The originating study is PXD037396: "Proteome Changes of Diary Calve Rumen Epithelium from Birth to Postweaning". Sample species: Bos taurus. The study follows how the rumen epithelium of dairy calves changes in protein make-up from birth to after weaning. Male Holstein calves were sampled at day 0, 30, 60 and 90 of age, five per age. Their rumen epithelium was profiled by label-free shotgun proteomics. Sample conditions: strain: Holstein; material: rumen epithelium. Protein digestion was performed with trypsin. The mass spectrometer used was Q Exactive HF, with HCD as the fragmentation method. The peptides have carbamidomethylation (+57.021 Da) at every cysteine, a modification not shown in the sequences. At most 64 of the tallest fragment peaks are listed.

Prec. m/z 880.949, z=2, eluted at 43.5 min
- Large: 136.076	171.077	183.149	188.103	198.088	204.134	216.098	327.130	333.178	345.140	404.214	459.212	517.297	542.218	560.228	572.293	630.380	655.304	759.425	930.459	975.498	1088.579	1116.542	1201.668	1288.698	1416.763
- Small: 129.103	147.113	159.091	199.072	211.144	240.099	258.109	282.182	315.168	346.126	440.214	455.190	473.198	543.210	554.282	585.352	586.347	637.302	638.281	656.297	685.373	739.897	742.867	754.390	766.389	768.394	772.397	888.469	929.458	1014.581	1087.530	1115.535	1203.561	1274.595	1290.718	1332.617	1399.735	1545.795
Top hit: NTEQSIISEELIAEGK
Estimated probability: 99%
Chemical formula: C74H125N19O30
Calculated monoisotopic mass: 1759.8840 Da
Explained intensity: 70%
Bond coverage: 14 of 15
Protein: Nudix hydrolase 5 (NUDT5, A0AAA9TPZ1)
Location: 11-26
Protein's organism: Bos taurus
Observed mass: 1759.883 Da
Labelled peaks: 1088.579: y10 | 975.498: y9 | 216.098: b2 | 404.214: y4 | 1288.698: y12 | 327.130: b3-H2O | 204.134: y2 | 188.103: a2 | 517.297: y5 | 198.088: b2-H2O | 542.218: b5-H2O | 345.140: b3 | 1201.668: y11 | 560.228: b5 | 1416.763: y13 | 459.212: int ISEE | 333.178: y3 | 655.304: b6-H2O | 630.380: y6 | 759.425: y7 | 147.113: y1 | 1545.795: y14 | 240.099: int EQ-H2O | 888.469: y8 | 199.072: b2-NH3 | 258.109: int EQ | 543.210: b5-NH3 | 473.198: b4 | 129.103: y1-H2O | 315.168: y3-H2O | 455.190: b4-H2O | 656.297: b6-NH3 | 768.394: b7-H2O | 1399.735: y13-NH3 | 346.126: int SEE